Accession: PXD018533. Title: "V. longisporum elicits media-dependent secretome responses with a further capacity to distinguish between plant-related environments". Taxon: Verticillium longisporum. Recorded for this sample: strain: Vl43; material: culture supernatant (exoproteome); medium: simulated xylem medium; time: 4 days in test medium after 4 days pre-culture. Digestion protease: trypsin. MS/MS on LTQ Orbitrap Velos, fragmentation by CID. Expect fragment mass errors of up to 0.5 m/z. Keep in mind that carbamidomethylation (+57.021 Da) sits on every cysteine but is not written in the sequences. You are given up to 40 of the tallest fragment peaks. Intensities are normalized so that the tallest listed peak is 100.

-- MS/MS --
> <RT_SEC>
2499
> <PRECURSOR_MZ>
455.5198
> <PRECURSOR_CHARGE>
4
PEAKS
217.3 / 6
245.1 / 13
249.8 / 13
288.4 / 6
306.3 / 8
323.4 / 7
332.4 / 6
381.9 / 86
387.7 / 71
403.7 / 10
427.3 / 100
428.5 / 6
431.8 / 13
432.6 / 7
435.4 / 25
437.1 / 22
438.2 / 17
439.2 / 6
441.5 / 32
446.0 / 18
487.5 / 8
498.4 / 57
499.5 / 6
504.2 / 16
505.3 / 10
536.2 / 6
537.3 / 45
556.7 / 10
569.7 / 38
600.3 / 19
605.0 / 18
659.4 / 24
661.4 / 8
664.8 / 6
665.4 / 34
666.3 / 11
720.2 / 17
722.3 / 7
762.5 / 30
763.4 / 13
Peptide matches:
- LPVAYDIHGNKIPILR - low, 50%
- LPVAYDIHGNKIPLLR - low, 50%
The sequence fits with Ile and with Leu.
Labelled peaks, taking the likeliest candidate:
249.8 y(4)²⁺
288.4 y(2)
306.3 y(5)²⁺
387.7 y(10)³⁺
403.7 b(11)³⁺
427.3 y(7)²⁺
441.5 b(12)³⁺
498.4 y(4)
499.5 y(4)+i
504.2 y(13)³⁺
537.3 y(14)³⁺
569.7 y(15)³⁺
605.0 b(11)²⁺
659.4 b(6)
661.4 b(12)²⁺
720.2 y(12)²⁺